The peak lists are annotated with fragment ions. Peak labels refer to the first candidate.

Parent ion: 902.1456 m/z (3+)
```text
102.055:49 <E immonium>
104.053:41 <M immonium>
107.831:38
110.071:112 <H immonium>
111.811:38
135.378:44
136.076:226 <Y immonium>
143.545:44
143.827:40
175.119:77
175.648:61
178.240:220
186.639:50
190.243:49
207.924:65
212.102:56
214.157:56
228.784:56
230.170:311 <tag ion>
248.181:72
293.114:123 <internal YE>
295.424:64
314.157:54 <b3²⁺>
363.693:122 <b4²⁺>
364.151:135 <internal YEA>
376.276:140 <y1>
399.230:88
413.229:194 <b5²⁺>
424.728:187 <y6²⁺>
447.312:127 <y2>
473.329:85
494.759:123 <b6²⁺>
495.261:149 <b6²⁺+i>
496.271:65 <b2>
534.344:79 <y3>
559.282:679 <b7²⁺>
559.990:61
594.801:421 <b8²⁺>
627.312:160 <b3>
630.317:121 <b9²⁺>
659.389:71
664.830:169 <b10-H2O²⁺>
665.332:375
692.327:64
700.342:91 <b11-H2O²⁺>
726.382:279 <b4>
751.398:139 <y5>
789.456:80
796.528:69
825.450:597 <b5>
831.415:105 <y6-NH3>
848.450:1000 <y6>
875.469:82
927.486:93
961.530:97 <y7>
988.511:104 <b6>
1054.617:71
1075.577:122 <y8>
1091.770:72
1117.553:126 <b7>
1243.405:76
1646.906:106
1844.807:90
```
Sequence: [TMT6plex]-HEMVVYEAASAIVNLPGC[Carbamidomethyl]SAK[TMT6plex] [0.99]
Modifications: a TMT 6/10/11-plex tag on the N-terminus, carbamidomethylation on C18 and a TMT 6/10/11-plex tag on K21
Calculated monoisotopic mass: 2703.4130 Da
Share of listed intensity explained: 72%
Cleavages seen: 15 of 20
Source protein: Coatomer subunit gamma (COPG1, A0ABI7WWC1)
Position in protein: 263-283
Organism: Felis catus
Residues whose order the peaks leave open: H1-E2, S10-V13, G17-C18

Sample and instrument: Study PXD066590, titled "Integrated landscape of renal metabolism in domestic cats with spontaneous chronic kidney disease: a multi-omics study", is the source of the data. The origin of the sample is Felis catus. Experimental condition: material: kidney medulla. Proteins were digested with trypsin. The measurements were made on Orbitrap Fusion Lumos.